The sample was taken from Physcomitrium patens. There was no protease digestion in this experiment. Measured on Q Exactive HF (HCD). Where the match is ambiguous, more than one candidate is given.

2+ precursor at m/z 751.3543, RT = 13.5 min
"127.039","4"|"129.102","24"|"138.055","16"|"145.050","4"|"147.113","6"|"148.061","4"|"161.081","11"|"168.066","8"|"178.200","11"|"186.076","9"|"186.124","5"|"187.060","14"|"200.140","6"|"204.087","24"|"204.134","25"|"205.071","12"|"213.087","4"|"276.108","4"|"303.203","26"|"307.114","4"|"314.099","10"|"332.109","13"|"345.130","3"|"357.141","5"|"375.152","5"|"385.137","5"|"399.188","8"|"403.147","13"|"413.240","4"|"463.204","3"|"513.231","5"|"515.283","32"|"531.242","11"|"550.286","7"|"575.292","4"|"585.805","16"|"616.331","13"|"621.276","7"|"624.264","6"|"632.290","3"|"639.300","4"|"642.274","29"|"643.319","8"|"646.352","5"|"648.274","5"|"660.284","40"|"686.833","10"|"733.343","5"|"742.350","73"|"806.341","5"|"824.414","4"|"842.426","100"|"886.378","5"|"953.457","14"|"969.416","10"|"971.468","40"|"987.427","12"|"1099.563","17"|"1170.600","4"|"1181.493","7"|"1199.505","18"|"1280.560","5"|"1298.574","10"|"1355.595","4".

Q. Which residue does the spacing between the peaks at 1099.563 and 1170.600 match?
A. Between the peaks lies a gap of 71.037, matching alanine (A), for which the residue mass is 71.037.

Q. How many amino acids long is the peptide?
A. 14 residues in total.

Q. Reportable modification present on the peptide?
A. No, none to report.

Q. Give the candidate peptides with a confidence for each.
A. ESDAKEPETPDVGK
Posterior probability: 99%

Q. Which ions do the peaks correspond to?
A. y1 147.113 | y2 204.134 | y3 303.203 | y5 515.283 | y6 616.331 | y8 842.426 | y9 971.468 | y10 1099.563 | y10 2+ 550.286 | y11 1170.600 | y11 2+ 585.805 | y12 2+ 643.319 | y13 2+ 686.833 | b3 332.109 | b4 403.147 | b5 531.242 | b6 660.284 | b8 886.378 | b9 987.427 | b11 1199.505 | b12 1298.574 | b13 1355.595 | y1-H2O 129.102 | y2-H2O 186.124 | y8-H2O 824.414 | y9-H2O 953.457 | b3-H2O 314.099 | b4-H2O 385.137 | b5-H2O 513.231 | b6-H2O 642.274 | b9-H2O 969.416 | b11-H2O 1181.493 | b12-H2O 1280.560 | a4 375.152 | a6 632.290 | precursor-H2O 2+ 742.350 | internal AK 200.140 | internal PD 213.087 | internal PETPDV 639.300